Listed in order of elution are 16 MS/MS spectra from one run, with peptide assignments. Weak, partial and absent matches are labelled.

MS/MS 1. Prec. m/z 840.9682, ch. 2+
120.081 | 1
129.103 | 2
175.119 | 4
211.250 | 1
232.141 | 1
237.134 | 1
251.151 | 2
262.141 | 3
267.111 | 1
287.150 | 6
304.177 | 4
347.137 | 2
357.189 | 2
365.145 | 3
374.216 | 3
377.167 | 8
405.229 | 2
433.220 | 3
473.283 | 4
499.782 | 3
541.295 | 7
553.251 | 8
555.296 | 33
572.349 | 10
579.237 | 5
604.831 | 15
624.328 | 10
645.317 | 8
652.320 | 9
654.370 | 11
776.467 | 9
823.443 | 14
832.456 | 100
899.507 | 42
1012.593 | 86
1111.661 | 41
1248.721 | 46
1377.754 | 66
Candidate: unassigned
Observed mass: 1679.922 Da

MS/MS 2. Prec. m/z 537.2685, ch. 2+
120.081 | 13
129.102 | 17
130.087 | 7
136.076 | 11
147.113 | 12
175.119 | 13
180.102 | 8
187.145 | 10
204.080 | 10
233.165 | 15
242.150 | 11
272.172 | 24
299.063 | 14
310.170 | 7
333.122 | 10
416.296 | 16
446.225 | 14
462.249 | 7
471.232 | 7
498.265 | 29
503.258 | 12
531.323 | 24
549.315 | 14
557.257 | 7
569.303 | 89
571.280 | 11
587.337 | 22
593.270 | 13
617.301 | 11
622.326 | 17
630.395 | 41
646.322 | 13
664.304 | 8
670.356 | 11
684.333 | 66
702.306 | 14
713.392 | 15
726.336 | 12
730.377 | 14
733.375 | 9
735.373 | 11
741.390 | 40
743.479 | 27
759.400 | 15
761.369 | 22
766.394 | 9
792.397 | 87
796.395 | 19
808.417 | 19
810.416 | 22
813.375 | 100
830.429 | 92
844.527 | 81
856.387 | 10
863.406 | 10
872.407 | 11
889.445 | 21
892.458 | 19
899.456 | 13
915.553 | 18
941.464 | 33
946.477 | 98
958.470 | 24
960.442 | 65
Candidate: IFEDAPEPR
Probability correct: 0.99
Alternative assignments: none close
Precursor error: +3.3 ppm; Intensity explained: 27%; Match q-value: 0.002; Protein: RNA helicase (PPAR00522_LOCUS7690, A0A7S0UT96); Observed mass: 1072.522 Da; Stretches of unproven order: P6-E7
Assigned peaks:
120.081	imm F
175.119	y1
233.165	a2
272.172	y2
498.265	y4
569.303	y5
684.333	y6
813.375	y7
960.442	y8

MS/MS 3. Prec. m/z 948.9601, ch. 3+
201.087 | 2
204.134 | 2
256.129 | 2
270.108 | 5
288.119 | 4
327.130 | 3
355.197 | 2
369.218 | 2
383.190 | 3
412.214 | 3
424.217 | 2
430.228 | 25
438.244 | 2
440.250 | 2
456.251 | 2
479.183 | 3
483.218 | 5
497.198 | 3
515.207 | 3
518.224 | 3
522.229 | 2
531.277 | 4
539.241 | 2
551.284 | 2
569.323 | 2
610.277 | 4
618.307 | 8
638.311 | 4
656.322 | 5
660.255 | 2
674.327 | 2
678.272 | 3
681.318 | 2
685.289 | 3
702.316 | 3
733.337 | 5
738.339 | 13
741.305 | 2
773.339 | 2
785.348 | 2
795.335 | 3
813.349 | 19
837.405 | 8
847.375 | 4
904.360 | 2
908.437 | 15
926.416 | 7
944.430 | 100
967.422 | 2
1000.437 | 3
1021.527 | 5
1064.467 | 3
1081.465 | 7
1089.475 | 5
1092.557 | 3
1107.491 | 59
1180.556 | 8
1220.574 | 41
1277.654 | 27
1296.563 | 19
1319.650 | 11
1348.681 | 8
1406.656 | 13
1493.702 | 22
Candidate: unknown
Observed mass: 2843.858 Da
Part of the spectrum fits: AESISSVLYPNDSTPEGK/2 at m/z 947.46, with b2 201.087, y2 204.134, b3 288.119, y4 430.228, y5 531.277, y6 618.307, y7 733.337, y8 847.375, y9 944.430, y10 1107.491, y11 1220.574, y12 1319.650, y14 1493.702

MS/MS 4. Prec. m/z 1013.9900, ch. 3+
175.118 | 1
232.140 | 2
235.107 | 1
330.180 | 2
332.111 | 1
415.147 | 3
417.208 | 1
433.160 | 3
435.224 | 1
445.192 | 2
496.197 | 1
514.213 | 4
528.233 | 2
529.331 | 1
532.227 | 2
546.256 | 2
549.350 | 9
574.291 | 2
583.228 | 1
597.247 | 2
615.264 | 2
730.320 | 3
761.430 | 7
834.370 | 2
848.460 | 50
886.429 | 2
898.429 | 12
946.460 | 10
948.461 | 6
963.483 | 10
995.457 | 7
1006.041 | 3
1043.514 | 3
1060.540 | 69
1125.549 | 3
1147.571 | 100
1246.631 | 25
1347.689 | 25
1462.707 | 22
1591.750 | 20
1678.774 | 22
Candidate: not identified
Observed mass: 3038.948 Da

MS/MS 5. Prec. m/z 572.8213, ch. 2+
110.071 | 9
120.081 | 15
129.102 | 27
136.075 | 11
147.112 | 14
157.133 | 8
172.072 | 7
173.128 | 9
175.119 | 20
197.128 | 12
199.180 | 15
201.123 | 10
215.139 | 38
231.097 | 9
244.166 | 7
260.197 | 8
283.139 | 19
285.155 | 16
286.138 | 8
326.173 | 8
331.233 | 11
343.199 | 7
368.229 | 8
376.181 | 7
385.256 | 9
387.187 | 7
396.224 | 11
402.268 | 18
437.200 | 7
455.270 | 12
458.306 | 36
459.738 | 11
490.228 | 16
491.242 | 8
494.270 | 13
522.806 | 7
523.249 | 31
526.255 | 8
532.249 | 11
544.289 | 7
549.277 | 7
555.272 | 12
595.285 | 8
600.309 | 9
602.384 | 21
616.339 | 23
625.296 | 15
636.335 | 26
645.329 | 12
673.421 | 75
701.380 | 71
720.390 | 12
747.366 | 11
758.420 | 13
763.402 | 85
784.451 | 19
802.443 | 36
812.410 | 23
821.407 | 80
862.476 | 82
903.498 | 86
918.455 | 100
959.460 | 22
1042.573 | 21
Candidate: LIPGQIFNDK
Probability correct: 0.90
Alternative assignments: none close
Precursor error: -0.7 ppm; Intensity explained: 28%; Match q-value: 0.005; Protein: Cyclic nucleotide-binding domain-containing protein (PPAR00522_LOCUS985, A0A7S0YDM1); Observed mass: 1143.628 Da; Stretches of unproven order: G4-Q5, N8-D9
Assigned peaks:
120.081	imm F
129.102	y1-18
147.112	y1
199.180	a2
283.139	internal PGQ
376.181	y3
396.224	internal IPGQ
459.738	y8^2+
490.228	internal IFND
523.249	y4
636.335	y5
747.366	y6-17
821.407	y7
918.455	y8

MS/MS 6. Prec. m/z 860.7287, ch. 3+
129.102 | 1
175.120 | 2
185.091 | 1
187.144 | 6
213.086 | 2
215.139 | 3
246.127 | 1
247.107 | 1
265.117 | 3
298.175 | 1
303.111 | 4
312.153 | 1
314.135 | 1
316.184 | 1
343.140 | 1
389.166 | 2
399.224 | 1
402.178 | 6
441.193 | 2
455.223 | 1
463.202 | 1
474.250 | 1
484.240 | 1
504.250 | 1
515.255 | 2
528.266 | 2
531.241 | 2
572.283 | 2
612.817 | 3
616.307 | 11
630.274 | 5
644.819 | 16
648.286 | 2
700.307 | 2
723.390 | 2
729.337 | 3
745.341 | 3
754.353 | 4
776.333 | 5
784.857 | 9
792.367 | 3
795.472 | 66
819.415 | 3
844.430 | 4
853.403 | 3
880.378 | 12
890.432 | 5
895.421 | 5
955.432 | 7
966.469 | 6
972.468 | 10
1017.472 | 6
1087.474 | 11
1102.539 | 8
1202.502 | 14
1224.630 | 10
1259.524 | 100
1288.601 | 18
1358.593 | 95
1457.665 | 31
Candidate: unknown
Observed mass: 2579.164 Da

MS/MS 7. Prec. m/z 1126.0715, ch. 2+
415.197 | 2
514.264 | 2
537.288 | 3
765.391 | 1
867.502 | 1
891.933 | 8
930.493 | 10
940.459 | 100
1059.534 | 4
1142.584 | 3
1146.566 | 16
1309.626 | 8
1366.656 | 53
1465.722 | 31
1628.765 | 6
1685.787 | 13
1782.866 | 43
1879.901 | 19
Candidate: unassigned
Observed mass: 2250.128 Da

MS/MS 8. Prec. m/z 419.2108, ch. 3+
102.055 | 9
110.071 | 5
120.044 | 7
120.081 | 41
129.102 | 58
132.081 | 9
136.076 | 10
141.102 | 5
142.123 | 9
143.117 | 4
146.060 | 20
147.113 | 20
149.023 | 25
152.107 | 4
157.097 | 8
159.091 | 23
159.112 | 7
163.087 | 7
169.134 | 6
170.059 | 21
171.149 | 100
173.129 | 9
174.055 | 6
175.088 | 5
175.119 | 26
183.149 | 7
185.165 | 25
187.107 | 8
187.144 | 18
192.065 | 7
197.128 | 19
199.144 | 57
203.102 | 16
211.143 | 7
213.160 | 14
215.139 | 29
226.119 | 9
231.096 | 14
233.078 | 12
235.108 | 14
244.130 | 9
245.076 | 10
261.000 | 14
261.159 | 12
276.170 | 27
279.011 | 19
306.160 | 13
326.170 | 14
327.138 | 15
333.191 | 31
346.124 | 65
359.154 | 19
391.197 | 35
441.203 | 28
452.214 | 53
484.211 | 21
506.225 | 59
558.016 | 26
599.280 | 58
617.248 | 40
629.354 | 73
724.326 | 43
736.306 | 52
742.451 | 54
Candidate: unknown
Observed mass: 1254.611 Da

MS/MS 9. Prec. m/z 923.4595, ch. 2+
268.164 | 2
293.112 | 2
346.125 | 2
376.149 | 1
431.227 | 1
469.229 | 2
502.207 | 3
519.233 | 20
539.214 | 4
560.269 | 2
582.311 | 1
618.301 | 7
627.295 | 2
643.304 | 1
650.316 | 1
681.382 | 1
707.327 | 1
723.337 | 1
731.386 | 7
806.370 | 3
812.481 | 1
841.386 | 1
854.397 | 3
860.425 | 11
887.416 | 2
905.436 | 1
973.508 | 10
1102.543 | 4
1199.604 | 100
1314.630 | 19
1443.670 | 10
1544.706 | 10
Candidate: no reliable match
Observed mass: 1844.904 Da

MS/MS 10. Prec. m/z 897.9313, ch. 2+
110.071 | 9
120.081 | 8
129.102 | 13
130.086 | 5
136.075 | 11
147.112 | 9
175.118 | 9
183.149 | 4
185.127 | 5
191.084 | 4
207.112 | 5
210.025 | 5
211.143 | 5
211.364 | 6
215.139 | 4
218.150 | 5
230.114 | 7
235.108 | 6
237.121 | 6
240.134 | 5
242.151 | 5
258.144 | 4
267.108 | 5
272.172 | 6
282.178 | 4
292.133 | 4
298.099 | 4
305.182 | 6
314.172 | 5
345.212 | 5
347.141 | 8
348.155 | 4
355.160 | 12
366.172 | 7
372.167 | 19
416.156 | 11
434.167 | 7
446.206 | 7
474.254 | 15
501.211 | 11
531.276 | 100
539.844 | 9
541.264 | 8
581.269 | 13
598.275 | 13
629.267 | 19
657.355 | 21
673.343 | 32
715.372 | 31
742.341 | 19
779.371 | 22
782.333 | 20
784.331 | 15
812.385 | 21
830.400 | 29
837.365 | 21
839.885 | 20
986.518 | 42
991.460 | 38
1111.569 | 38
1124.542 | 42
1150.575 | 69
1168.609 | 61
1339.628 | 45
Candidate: SMQSFVEGVEGLPESAK
Probability correct: 0.80
Alternative assignments: none close
Observed mass: 1793.848 Da
Assigned peaks:
120.081	imm F
129.102	y1-18
130.086	y1-17
147.112	y1
191.084	a2
218.150	y2
305.182	y3
347.141	b3
416.156	b4-18
434.167	b4
531.276	y5
986.518	y10

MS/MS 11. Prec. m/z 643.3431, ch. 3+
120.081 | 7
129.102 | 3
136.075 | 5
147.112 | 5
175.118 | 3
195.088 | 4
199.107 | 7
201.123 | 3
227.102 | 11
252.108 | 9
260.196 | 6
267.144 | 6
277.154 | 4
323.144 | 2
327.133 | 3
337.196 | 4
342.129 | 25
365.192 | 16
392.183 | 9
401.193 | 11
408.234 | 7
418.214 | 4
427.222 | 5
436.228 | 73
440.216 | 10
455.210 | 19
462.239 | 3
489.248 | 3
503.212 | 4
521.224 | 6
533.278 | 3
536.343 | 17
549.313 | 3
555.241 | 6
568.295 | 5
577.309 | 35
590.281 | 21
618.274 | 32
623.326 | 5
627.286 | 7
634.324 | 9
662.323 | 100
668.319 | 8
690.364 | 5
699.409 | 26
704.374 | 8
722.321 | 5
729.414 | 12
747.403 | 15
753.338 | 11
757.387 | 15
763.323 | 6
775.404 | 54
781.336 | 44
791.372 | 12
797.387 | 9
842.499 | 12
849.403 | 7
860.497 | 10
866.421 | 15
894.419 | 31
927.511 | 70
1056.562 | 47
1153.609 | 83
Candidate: unidentified
Observed mass: 1927.007 Da

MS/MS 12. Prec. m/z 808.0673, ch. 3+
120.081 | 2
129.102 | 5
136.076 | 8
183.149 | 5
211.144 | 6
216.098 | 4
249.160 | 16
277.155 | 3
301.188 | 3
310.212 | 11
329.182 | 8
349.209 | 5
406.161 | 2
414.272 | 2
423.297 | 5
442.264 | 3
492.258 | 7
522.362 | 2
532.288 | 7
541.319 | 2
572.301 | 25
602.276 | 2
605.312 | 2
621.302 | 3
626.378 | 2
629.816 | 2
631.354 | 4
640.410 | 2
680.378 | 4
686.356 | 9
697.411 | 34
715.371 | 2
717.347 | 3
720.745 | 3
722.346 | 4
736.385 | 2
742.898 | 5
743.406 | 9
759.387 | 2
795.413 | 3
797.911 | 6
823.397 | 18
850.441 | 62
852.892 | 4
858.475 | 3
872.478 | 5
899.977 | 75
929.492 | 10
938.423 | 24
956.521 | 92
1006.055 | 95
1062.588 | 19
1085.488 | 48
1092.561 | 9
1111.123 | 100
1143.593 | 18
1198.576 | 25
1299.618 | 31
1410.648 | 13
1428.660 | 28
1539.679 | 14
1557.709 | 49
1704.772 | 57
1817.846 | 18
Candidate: no reliable match
Observed mass: 2421.180 Da

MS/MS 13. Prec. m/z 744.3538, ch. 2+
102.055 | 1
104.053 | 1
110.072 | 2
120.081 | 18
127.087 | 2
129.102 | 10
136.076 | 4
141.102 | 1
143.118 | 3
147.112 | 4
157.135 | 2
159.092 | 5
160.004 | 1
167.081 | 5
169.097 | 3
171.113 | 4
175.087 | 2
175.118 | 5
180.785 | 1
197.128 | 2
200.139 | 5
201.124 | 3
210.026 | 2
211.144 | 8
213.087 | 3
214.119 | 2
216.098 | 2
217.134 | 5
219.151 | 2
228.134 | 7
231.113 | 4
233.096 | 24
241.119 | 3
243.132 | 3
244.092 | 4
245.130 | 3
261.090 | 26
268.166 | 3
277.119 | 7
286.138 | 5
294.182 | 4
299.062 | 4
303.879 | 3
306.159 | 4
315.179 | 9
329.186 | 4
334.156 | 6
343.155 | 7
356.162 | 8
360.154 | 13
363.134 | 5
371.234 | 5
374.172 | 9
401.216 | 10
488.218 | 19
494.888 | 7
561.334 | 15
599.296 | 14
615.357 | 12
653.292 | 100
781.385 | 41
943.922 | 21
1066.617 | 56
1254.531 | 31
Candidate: unidentified
Observed mass: 1486.693 Da

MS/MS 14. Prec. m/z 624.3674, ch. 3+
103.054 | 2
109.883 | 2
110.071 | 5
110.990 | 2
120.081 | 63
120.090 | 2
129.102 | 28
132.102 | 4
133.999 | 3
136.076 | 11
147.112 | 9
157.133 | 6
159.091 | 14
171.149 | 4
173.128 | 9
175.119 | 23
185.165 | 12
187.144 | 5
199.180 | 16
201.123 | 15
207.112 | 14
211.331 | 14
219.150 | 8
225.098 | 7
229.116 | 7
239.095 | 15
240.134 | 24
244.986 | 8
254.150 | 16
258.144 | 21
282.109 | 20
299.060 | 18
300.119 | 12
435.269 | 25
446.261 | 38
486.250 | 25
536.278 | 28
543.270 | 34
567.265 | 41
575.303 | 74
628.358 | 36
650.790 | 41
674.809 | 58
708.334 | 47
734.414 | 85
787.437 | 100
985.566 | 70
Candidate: EKLSGLPLFVLVEKEGL
Probability correct: 0.65
Alternative assignments: none close
Observed mass: 1870.080 Da
Assigned peaks:
120.081	imm F
132.102	y1
240.134	b2-18
258.144	b2
446.261	y4
486.250	internal VEKE
575.303	y5
628.358	b6
985.566	b9

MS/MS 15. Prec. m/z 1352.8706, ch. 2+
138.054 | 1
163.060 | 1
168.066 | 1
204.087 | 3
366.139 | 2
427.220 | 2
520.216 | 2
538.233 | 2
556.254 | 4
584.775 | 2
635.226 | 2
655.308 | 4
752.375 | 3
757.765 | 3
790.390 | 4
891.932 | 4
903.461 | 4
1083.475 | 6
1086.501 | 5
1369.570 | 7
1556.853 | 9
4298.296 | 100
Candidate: unknown
Observed mass: 2703.727 Da

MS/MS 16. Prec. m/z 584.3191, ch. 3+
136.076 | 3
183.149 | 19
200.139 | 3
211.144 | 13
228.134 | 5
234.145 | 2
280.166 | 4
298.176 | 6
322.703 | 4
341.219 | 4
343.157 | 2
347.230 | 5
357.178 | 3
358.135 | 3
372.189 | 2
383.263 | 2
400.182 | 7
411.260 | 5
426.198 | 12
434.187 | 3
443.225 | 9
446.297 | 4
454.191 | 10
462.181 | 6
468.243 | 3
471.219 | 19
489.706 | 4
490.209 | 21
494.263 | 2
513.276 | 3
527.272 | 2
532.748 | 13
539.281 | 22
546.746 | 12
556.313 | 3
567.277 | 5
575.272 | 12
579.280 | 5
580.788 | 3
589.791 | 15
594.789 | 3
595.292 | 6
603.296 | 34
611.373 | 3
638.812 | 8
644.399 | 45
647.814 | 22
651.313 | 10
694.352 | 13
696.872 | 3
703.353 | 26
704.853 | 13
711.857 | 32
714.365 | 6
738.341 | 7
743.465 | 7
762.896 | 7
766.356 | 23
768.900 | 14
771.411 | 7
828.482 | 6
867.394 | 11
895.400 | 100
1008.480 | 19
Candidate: no reliable match
Observed mass: 1749.935 Da

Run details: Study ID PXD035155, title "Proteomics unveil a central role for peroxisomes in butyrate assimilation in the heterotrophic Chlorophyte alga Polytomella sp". Origin (species): Polytomella sp. SAG 198.80. Sample details: strain: SAG 198.80; material: cells; medium: HBP medium with butyrate (1 gC/L); time: exponential growth phase. The proteins were cleaved with trypsin. Mass spectrometer used: Q Exactive HF.